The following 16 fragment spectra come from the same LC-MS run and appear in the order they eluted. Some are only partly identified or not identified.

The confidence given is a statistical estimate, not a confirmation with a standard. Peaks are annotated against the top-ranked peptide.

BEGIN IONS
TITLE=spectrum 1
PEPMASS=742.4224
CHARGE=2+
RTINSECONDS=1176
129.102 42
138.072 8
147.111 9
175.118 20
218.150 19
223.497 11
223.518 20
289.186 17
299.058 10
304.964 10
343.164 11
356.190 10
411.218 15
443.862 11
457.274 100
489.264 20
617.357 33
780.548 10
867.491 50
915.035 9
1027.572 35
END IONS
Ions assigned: y(1) +K (147.111), y(2) +A (218.150), y(3) +A (289.186), y(5) +PA (457.274), y(9) (867.491), b(5) (489.264), b(6) +K (617.357), b(10) (1027.572), y(1)-H2O (129.102)
Call: KSSSVKPVVDPAAAK
ID confidence: very likely
Next best: nothing close
Matched intensity: 69% | Protein match: Anamorsin (Ciapin1, Q8WTY4)

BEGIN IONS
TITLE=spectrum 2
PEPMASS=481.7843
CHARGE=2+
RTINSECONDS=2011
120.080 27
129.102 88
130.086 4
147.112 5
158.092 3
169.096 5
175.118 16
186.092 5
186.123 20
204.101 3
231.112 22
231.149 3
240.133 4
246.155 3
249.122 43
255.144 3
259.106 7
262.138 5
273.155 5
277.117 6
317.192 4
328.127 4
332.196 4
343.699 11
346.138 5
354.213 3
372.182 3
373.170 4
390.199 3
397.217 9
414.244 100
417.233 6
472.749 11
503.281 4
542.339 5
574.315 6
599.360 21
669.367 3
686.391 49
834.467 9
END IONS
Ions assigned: y(1) +K (147.112), y(2) +D (262.138), y(3) +Q (390.199), y(4) +L (503.281), y(5) +A (574.315), y(7) +FL (834.467), y(1)-H2O (129.102), y(1)-NH3 (130.086), y(3)-H2O (372.182), y(3)-NH3 (373.170), imm F (120.080)
Call: KFLALQDK
ID confidence: very likely
Next best: nothing close
Matched intensity: 29% | Protein match: E3 SUMO-protein ligase NSE2 (Nsmce2, Q91VT1)

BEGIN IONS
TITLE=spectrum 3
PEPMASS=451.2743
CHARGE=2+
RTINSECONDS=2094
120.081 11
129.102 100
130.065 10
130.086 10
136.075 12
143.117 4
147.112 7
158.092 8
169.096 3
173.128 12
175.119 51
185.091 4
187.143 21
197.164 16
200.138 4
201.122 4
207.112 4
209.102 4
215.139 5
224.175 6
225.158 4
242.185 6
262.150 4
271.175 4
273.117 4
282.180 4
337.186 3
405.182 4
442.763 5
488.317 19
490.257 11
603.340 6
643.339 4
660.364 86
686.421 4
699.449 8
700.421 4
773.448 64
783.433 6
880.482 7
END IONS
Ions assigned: nothing assigned
Call: no peptide assigned

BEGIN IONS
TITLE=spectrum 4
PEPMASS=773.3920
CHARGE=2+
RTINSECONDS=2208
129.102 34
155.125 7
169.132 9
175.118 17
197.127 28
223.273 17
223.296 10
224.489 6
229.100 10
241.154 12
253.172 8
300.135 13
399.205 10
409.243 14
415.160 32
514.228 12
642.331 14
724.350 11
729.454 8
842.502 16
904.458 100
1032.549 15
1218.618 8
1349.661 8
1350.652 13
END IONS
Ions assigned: y(1) +R (175.118), y(8) (904.458), y(9) +K (1032.549), y(11) +AD (1218.618), y(12) +M (1349.661), b(2) +VP (197.127), b(4) +MA (399.205), b(5) +D (514.228), b(6) +K (642.331), a(2) (169.132), PM internal (229.100), PMA internal (300.135), PMAD internal (415.160)
Call: VPMADKPGNTVNFR
ID confidence: very likely
Next best: nothing close
Matched intensity: 64% | Protein match: Eukaryotic translation initiation factor 4 gamma 3 (Eif4g3, Q80XI3)

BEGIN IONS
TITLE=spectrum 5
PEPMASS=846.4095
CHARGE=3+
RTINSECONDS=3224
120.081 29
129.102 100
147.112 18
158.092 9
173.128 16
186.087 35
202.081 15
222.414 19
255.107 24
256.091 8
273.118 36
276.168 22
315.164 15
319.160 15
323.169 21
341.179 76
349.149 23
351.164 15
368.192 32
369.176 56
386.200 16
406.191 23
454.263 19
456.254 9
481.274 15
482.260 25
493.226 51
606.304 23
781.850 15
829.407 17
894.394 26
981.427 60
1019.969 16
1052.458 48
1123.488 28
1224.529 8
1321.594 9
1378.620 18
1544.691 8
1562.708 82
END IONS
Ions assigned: y(1) +K (147.112), y(3) +GD (319.160), y(4) +S (406.191), y(5) +S (493.226), y(6) +L (606.304), y(8) +C[Carbamidomethyl]Q (894.394), y(9) +S (981.427), y(10) +A (1052.458), y(11) +A (1123.488), y(12) +T (1224.529), y(13) +P (1321.594), y(14) +G (1378.620), y(16) +PS (1562.708), y(16)++ (781.850), y(20)++ (1019.969), b(2) +QG (186.087), b(3) +S (273.118), b(4) +L (386.200), y(1)-H2O (129.102), y(16)-H2O (1544.691), b(3)-H2O (255.107), b(3)-NH3 (256.091), b(4)-H2O (368.192), b(4)-NH3 (369.176), b(5)-H2O (481.274), b(5)-NH3 (482.260), b(8)-H2O (829.407), a(2) (158.092), NS internal (202.081), FK internal (276.168), INS internal (315.164), PTAA internal (341.179), NSF internal (349.149), imm F (120.081)
Call: QGSLINSFKPSGPTAASC[Carbamidomethyl]QLSSGDK
ID confidence: near certain
Next best: nothing close
Matched intensity: 91% | Protein match: Nuclear pore complex protein Nup214 (Nup214, Q80U93)

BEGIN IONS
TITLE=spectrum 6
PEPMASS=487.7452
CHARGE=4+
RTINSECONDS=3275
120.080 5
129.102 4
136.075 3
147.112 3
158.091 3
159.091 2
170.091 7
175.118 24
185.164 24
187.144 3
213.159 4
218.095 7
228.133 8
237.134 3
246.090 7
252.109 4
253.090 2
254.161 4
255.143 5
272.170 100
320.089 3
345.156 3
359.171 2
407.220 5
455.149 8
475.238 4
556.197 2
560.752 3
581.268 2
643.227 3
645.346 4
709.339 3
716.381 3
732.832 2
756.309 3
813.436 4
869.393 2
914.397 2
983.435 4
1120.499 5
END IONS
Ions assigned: y(1) +R (175.118), y(2) +P (272.170), y(8) (914.397), b(2) +VI (213.159), y(1)-NH3 (158.091), y(2)-H2O (254.161), y(2)-NH3 (255.143), a(2) (185.164), NM-CO internal (218.095), IN internal (228.133), VH internal (237.134), NM internal (246.090), HN internal (252.109), NMV internal (345.156), HDSD internal (455.149)
Call: VINMVHNLLSTHDSDPR
ID confidence: very likely
Next best: nothing close
Matched intensity: 71% | Protein match: Dedicator of cytokinesis protein 7 (Dock7, Q8R1A4)
Likely co-fragmented peptide: GDM[Oxidation]ITLPAGIYHR/3 at m/z 487.25, with b(3) (320.089), y(3) (475.238), y(5) (645.346), y(6) (716.381), y(7) (813.436)

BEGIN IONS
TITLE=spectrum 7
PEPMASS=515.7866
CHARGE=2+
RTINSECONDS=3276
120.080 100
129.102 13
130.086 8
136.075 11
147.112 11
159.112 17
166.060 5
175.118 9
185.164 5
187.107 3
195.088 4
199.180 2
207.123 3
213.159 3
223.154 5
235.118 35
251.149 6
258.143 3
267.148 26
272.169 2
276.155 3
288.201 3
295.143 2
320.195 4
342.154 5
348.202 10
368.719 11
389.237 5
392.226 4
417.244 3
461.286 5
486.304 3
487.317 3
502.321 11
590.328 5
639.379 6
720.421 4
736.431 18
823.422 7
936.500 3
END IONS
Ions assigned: y(1) +K (147.112), y(2) +E (276.155), y(3) +L (389.237), y(4) +I (502.321), y(5) +H (639.379), y(5)++ (320.195), y(6) +P (736.431), y(6)++ (368.719), b(2) +FF (295.143), y(1)-H2O (129.102), y(1)-NH3 (130.086), y(2)-H2O (258.143), a(2) (267.148), PH-CO internal (207.123), HI-CO internal (223.154), PH internal (235.118), HI internal (251.149), PHI internal (348.202), PHIL internal (461.286), PHILE internal (590.328), imm F (120.080)
Call: FFPHILEK
ID confidence: near certain
Next best: nothing close
Matched intensity: 75% | Protein match: DNA replication complex GINS protein SLD5 (Gins4, Q99LZ3)

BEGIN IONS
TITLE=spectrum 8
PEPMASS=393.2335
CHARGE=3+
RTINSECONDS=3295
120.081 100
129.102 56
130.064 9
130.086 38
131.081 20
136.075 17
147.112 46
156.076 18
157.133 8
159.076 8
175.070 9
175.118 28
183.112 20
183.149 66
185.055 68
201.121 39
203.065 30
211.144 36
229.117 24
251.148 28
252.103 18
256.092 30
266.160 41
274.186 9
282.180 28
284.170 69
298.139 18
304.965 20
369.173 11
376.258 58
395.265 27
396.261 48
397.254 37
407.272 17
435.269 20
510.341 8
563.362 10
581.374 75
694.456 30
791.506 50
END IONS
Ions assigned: y(1) +K (147.112), y(2) +H (284.170), y(3) +L (397.254), y(4) +L (510.341), y(5) +A (581.374), y(6) +L (694.456), y(7) +P (791.506), y(7)++ (396.261), b(2) +ID (229.117), y(1)-H2O (129.102), y(1)-NH3 (130.086), y(2)-H2O (266.160), b(3)-H2O (298.139), b(4)-H2O (369.173), a(2) (201.121), APL internal (282.180), PLAL internal (395.265), ALLH internal (435.269)
Call: IDSAPLALLHK
ID confidence: near certain
Next best: nothing close
Matched intensity: 51% | Protein match: Serine/threonine-protein kinase Chk1 (Chek1, O35280)

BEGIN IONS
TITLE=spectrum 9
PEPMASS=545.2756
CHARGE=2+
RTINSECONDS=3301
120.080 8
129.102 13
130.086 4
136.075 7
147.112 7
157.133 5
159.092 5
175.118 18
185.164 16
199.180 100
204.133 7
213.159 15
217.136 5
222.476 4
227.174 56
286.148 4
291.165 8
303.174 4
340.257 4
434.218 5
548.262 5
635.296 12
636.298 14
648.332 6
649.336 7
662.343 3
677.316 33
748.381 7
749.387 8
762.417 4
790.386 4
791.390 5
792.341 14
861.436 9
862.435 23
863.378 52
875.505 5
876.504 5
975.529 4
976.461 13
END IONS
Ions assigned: y(1) +R (175.118), y(2) +Q (303.174), y(3) +M (434.218), y(5) +GW (677.316), y(6) +D (792.341), y(7) +A (863.378), y(8) +L (976.461), b(2) +IL (227.174), y(2)-NH3 (286.148), a(2) (199.180), imm W (159.092)
Call: ILADGWMQR
ID confidence: near certain
Next best: nothing close
Matched intensity: 58% | Protein match: ATR-interacting protein (Atrip, Q8BMG1)

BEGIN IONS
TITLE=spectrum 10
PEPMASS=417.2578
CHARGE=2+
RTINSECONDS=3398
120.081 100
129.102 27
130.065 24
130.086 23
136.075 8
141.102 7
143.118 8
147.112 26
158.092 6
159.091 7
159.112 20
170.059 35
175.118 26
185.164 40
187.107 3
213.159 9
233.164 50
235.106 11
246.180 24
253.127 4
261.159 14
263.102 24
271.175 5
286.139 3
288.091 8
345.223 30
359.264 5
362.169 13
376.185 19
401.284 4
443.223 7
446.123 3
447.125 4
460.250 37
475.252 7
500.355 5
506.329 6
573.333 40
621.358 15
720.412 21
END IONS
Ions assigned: y(1) +K (147.112), y(2) +V (246.180), y(3) +I (359.264), y(4) +F (506.329), y(5) +D (621.358), b(2) +LV (213.159), b(4) +DF (475.252), y(1)-H2O (129.102), y(1)-NH3 (130.086), a(2) (185.164), VDF internal (362.169), DFI internal (376.185), imm F (120.081)
Call: LVDFIVK
ID confidence: near certain
Next best: nothing close
Matched intensity: 43%

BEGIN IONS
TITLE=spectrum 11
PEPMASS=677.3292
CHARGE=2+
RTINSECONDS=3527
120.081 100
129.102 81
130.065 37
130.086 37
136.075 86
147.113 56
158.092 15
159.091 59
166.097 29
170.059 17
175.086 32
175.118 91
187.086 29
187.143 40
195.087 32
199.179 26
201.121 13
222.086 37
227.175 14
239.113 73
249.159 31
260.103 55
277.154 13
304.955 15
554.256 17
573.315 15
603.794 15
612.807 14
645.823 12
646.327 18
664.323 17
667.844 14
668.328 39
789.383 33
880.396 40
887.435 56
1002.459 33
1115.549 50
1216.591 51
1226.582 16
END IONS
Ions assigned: y(1) +R (175.118), y(6) (887.435), y(7) +D (1002.459), y(8) +L (1115.549), y(9) +T (1216.591), b(2) +HT (239.113), y(1)-NH3 (158.092), parent-H2O++ (668.328), imm Y (136.075), imm W (159.091)
Call: HTLDYIWYSR
ID confidence: near certain
Next best: nothing close
Matched intensity: 38% | Protein match: Nocturnin (Noct, O35710)

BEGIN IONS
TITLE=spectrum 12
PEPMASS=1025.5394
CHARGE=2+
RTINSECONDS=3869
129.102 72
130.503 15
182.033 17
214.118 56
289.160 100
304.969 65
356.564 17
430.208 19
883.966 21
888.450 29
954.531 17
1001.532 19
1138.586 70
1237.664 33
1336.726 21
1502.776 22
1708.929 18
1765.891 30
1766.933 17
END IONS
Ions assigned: y(2) +NR (289.160), y(8) (888.450), y(9) +L (1001.532), y(10) +H (1138.586), y(11) +V (1237.664), y(12) +V (1336.726), b(3) +GGV (214.118), PGFQ internal (430.208)
Call: GGVAPGFQVVHLNAVTVDNR
ID confidence: very likely
Next best: nothing close
Matched intensity: 53% | Protein match: Zinc finger MYND domain-containing protein 19 (Zmynd19, Q9CQG3)

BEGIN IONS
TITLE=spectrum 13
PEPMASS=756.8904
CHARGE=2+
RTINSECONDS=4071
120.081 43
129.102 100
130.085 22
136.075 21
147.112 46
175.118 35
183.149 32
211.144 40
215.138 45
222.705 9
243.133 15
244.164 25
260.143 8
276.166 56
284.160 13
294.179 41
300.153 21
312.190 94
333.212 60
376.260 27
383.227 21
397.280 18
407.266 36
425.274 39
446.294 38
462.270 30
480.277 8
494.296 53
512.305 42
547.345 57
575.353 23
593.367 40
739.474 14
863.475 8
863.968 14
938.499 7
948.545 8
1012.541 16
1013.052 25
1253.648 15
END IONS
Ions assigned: y(1) +K (147.112), y(8) (938.499), y(11) +ESV (1253.648), b(2) +MK (260.143), y(1)-H2O (129.102), y(1)-NH3 (130.085), imm F (120.081)
Call: MKESVLMLASFEK
ID confidence: very likely
Next best: nothing close
Matched intensity: 19% | Protein match: DNA-directed RNA polymerase subunit (Polr3a, B2RXC6)

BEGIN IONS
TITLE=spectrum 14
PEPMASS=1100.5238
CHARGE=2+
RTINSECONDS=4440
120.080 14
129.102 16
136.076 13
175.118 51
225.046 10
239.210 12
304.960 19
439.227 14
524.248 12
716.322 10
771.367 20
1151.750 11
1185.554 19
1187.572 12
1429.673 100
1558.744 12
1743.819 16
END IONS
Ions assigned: y(1) +R (175.118), y(4) +SFD (524.248), y(12) (1429.673), y(14) +WQ (1743.819), b(6) (771.367), b(4)-H2O (439.227), imm F (120.080), imm Y (136.076)
Call: KAQEWQPVYSMSQLSFDR
ID confidence: toss-up
Next best: nothing close

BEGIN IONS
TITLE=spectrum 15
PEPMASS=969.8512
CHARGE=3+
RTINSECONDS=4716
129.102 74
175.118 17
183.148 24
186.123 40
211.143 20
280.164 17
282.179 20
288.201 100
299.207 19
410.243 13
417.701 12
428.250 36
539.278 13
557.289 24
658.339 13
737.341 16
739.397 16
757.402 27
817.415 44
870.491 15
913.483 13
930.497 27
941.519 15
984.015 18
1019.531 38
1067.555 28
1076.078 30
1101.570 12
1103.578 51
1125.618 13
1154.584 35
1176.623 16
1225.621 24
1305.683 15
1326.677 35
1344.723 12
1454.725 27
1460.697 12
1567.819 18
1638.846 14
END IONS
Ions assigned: y(1) +R (175.118), y(2) +L (288.201), y(7) (817.415), y(8) +L (930.497), y(9) +H (1067.555), y(10) +S (1154.584), y(11) +A (1225.621), y(12) +T (1326.677), y(13) +Q (1454.725), y(14) +L (1567.819), y(15) +A (1638.846), y(18)++ +TVQ (984.015), y(19)++ +A (1019.531), y(20)++ +L (1076.078), y(21)++ +V (1125.618), b(3) +LGK (299.207), b(4) +E (428.250), b(5) +E (557.289), b(6) +T (658.339), b(7) +V (757.402), b(8) +L (870.491), b(9) +A (941.519), y(8)-NH3 (913.483), b(3)-NH3 (282.179), b(4)-H2O (410.243), b(5)-H2O (539.278), b(7)-H2O (739.397), GK internal (186.123)
Call: LGKEETVLATVQALQTASHLSQQADLR
ID confidence: near certain
Next best: nothing close
Matched intensity: 72% | Protein match: Dolichyl-diphosphooligosaccharide--protein glycosyltransferase subunit 2 (Rpn2, Q9DBG6)

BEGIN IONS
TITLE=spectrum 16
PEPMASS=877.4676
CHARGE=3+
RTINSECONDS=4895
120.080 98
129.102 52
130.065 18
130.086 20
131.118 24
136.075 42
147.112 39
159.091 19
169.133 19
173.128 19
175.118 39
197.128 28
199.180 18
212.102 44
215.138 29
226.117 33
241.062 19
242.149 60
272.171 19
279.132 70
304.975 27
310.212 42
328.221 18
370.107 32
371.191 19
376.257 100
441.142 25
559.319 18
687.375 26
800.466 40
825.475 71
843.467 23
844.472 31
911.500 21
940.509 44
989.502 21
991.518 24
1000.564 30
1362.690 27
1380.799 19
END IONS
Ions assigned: y(1) +K (147.112), y(5) (559.319), y(6) +Q (687.375), y(7) +L (800.466), b(2) +LQ (242.149), b(3) +E (371.191), y(1)-H2O (129.102), y(1)-NH3 (130.086), y(18)-H2O++ (991.518), imm F (120.080)
Call: LQEFLQTLKDDDLASLLQNQAVK
ID confidence: very likely
Next best: nothing close
Matched intensity: 29% | Protein match: Fanconi anemia group I protein homolog (Fanci, Q8K368)

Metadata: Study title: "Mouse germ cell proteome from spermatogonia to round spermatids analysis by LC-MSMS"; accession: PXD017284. The specimen is from Mus musculus. Proteomic profiling of mouse male germ cells isolated at nine sub-stages of spermatogenesis, from spermatogonia through meiosis to round spermatids. Each sample's peptides were split into five high-pH fractions and each fraction was analysed three times. Sample conditions: material: male germ cells; fraction: fraction 4. The sample was digested using trypsin. Acquisition: HCD on Q Exactive HF.